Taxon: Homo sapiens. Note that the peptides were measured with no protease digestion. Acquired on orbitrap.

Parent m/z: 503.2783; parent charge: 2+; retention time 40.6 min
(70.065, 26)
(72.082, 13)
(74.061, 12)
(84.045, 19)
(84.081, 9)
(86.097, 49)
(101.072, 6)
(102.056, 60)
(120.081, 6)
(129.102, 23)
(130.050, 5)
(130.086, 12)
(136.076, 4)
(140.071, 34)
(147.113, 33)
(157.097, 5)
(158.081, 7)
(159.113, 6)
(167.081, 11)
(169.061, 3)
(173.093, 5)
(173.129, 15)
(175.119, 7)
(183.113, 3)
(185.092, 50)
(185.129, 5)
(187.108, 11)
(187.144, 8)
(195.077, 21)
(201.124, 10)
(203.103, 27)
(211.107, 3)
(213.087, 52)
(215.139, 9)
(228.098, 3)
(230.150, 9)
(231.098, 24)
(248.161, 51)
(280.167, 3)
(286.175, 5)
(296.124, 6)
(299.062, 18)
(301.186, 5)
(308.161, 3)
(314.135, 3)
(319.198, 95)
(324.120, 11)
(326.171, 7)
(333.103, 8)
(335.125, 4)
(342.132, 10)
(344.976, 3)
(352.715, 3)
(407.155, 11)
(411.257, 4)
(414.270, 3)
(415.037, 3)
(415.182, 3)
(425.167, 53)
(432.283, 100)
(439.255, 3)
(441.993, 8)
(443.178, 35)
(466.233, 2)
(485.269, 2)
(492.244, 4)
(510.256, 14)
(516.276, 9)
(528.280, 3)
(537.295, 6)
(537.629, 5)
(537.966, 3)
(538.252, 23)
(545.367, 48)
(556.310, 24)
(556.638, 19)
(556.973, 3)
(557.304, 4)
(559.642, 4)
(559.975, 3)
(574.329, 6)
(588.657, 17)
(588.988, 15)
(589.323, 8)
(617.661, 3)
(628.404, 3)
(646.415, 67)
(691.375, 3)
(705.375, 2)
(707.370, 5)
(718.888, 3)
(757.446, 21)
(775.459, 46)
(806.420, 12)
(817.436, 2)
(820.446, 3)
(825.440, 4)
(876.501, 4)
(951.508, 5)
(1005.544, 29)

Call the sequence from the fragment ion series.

The precursor appears at m/z 503.2783 with charge 2+; its neutral mass is 1004.542 Da.

In the y series, reading runs from the C-terminus and begins at water plus a proton (19.018):
y1 147.113: +128.095 = K
y2 248.161: +101.048 = T
y3 319.198: +71.037 = A
y4 432.283: +113.085 = L/I
y5 545.367: +113.084 = L/I
y6 646.415: +101.048 = T
y7 775.459: +129.044 = E
y8 876.501: +101.042 = T
Beyond the last y ion, up to the whole peptide (MH+): 129.05 = E

Peptide matched to the spectrum: ETETIIATK, computed mass 1004.539 Da. The masses do not tell L from I, so that choice is not read from the ladders.

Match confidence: confident
Interpreted peaks: y1 = 147.113, y2 = 248.161, y3 = 319.198, y4 = 432.283, y5 = 545.367, y6 = 646.415, y7 = 775.459, y8 = 876.501, b2 = 231.098, y1-H2O = 129.102, y1-NH3 = 130.086, y2-H2O = 230.150, y3-H2O = 301.186, y4-H2O = 414.270, y6-H2O = 628.404, y7-H2O = 757.446, b2-H2O = 213.087, b3-H2O = 342.132, b4-H2O = 443.178, a1 = 102.056, a2 = 203.103, precursor = 1005.544, int AT = 173.093, int IA = 185.129, int TI-CO = 187.144, int TI = 215.139, int IAT = 286.175, immonium T = 74.061, immonium E-H2O = 84.045, immonium K-NH3 = 84.081, immonium L/I = 86.097